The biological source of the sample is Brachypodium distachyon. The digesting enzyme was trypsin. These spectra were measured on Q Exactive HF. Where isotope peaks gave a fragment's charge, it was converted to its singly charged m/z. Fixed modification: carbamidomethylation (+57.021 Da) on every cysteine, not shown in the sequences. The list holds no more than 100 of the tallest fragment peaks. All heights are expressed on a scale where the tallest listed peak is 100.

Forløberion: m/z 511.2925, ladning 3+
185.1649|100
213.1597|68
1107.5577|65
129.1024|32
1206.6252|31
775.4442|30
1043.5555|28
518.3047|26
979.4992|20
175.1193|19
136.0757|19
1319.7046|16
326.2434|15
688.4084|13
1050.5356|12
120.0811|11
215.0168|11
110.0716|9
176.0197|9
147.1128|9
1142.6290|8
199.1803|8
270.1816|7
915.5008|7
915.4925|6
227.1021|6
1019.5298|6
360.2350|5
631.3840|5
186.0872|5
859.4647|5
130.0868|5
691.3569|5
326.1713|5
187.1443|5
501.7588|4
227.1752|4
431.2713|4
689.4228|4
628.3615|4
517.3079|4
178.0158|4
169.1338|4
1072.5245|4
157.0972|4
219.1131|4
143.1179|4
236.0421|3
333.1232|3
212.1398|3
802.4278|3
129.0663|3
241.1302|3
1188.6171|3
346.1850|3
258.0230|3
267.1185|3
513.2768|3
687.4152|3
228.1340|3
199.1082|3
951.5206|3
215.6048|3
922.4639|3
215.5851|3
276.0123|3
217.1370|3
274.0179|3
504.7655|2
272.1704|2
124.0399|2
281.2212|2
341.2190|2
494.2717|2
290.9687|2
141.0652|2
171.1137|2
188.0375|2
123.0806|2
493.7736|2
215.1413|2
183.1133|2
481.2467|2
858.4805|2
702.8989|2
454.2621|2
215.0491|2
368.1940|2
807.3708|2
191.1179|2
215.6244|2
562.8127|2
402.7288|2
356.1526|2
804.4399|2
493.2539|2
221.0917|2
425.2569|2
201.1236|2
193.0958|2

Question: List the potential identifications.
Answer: VIIVGAGM[+15.9949]SGISAGKR [99%]

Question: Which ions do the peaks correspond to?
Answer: 129.0663 is int(GA); 129.1024 is int(VG-CO); 143.1179 is int(GI-CO); 157.0972 is int(VG); 171.1137 is int(GI); 175.1193 is y1; 183.1133 is int(IS-H2O); 185.1649 is a2; 186.0872 is int(GAG); 199.1803 is int(II-CO); 201.1236 is int(IS); 213.1597 is b2; 227.1752 is int(II); 228.1340 is int(VGA); 270.1816 is int(IVG); 326.2434 is b3; 333.1232 is int(GAGM[+15.9949]); 341.2190 is int(IVGA); 360.2350 is y3; 431.2713 is y4; 481.2467 is y10-H2O++; 518.3047 is y5; 631.3840 is y6; 688.4084 is y7; 775.4442 is y8; 858.4805 is y9-CH4SO; 915.5008 is y10-CH4SO; 979.4992 is y10; 1043.5555 is y12-CH4SO; 1050.5356 is y11; 1107.5577 is y12; 1142.6290 is y13-CH4SO; 1188.6171 is y13-H2O; 1206.6252 is y13; 1319.7046 is y14